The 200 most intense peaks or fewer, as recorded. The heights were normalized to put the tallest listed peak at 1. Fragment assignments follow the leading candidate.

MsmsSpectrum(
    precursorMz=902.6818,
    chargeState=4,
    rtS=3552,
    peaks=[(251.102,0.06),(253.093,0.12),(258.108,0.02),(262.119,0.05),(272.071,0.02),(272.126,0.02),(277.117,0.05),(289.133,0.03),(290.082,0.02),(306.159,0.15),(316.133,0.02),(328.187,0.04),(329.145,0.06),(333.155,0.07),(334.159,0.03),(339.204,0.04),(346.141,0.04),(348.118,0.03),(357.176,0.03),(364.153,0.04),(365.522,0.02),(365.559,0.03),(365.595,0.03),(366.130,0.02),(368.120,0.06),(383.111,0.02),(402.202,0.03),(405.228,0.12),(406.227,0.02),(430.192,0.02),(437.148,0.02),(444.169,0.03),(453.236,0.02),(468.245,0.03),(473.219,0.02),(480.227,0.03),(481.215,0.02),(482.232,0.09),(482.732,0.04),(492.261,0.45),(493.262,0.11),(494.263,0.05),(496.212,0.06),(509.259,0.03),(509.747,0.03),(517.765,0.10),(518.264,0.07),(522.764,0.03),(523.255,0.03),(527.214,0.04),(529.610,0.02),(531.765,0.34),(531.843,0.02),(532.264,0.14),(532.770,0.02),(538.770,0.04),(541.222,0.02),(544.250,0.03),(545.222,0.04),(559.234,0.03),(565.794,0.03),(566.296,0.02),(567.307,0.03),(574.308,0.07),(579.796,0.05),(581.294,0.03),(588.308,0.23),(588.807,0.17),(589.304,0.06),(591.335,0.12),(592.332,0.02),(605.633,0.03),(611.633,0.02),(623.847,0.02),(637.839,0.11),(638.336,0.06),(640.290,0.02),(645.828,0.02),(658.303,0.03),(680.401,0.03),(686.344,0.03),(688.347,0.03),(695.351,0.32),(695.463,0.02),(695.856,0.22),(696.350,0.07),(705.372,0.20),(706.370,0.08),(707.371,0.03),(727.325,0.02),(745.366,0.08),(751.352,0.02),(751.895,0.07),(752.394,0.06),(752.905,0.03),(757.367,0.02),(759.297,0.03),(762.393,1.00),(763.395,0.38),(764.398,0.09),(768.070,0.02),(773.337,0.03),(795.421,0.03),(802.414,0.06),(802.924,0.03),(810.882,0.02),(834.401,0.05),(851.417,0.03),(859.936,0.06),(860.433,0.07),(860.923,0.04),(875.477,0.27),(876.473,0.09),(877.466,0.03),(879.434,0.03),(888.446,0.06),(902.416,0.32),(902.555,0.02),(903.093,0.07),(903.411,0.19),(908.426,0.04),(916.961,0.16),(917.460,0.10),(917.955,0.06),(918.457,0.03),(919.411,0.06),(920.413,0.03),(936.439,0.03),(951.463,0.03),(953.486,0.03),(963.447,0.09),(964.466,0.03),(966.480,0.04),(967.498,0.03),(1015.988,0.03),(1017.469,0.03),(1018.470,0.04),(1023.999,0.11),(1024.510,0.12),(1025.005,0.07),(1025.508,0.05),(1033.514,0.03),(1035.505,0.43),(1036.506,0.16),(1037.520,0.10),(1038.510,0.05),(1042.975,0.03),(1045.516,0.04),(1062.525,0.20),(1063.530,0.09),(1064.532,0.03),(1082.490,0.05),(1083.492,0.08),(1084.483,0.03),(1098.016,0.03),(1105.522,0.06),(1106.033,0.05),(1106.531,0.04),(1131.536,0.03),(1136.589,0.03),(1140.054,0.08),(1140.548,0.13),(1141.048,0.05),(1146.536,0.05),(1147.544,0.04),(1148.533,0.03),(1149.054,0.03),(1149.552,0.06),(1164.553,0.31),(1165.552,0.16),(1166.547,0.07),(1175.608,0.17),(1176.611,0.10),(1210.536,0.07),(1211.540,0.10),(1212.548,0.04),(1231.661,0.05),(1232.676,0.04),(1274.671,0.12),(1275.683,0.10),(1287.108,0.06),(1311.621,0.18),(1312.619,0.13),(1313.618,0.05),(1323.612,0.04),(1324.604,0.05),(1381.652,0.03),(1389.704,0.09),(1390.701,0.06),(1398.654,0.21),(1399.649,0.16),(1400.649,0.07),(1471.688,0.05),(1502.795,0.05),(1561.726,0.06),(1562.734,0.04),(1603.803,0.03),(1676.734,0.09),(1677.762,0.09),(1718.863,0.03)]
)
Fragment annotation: y7 762.39, y4 492.26, y9 1035.51, y7 iso1 763.40, b9++ 531.77, b12++ 695.35, y10 1164.55, y8 875.48, b10++ 588.31, b12++ iso1 695.86, y12 1398.65, b9 1062.53, y6 705.37, y11 1311.62, b10 1175.61, b10++ iso1 588.81, y9 iso1 1036.51, b17++ 916.96, y10 iso1 1165.55, y12 iso1 1399.65, y2 306.16, b9++ iso1 532.26, y11 iso1 1312.62, b21-NH3++ 1140.55, y3 405.23, b11 1274.67, b2 253.09, y5 591.34, b19++ 1024.00, y4 iso1 493.26, b11++ 637.84, b17++ iso1 917.46, b10 iso1 1176.61, b11 iso1 1275.68, y8 iso1 876.47, y7 iso2 764.40, b8++ 482.23, y14 1676.73, b9 iso1 1063.53, b12 1389.70, b8 963.45, b21-H2O++ 1140.05, y6 iso1 706.37, y7-NH3 745.37, b13++ 751.90, b15++ iso1 860.43, y12 iso2 1400.65, y5-NH3 574.31, y10 iso2 1166.55, b15++ 859.94, b13++ iso1 752.39, b21++ iso1 1149.55, b16++ 888.45, b12 iso1 1390.70, b17++ iso2 917.96, b4 496.21, b23++ 1287.11, b3 368.12, int. YS 251.10, b14++ 802.41, y13 1561.73, b10++ iso2 589.30, b11++ iso1 638.34, b20++ 1105.52, int. DGGV 329.15, b21-NH3++ iso1 1141.05, int. FE 277.12, b13 1502.80, y4 iso2 494.26, b7 834.40, y11 iso2 1313.62, y10-H2O 1146.54, b20++ iso1 1106.03, b10-NH3++ 579.80, b18++ 966.48, int. IVD 328.19, b20++ iso2 1106.53, y13 iso1 1562.73, int. PIQ 339.20, b8++ iso1 482.73, y10-H2O iso1 1147.54, int. YSFE 527.21, int. SFE-H2O 346.14, int. SFE 364.15, y9-NH3 1018.47, b15 1718.86, y9-H2O++ 509.26, b12-H2O++ 686.34, y2-NH3 289.13, b21++ 1149.05, b9-H2O++ 522.76, b9 iso2 1064.53, b16-H2O++ 879.43, int. PIQE 468.25, int. PIQEVI 680.40, y17-H2O++ 936.44, b6-H2O 688.35, b15-NH3++ 851.42, int. DYS-H2O 348.12, int. QEV 357.18, y6 iso2 707.37, b9-NH3++ 523.26, y9-NH3++ 509.75, b17++ iso3 918.46, int. FEC(cam) 437.15, int. DYS 366.13, b17+++ 611.63, b9++ iso2 532.77, int. EC(cam) 290.08, int. EC(cam)-H2O 272.07, int. QE 258.11, b8-H2O++ 473.22, int. GVD 272.13
Top candidate: DHDKPIQEVIVDLTDGGVDYSFEC(cam)IGNVSVMR
Confidence: 99%
Also possible: none
PTMs: carbamidomethylation on C24
Calculated monoisotopic mass: 3606.6970 Da
Mass error: +0.3 ppm
Intensity explained: 75%
Bond coverage: 27 of 31

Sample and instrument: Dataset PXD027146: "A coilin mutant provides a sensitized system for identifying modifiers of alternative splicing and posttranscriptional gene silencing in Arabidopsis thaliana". Taxonomy: Arabidopsis thaliana. The digesting enzyme was trypsin. The peptide ions were fragmented by HCD; the mass spectrometer was Q Exactive.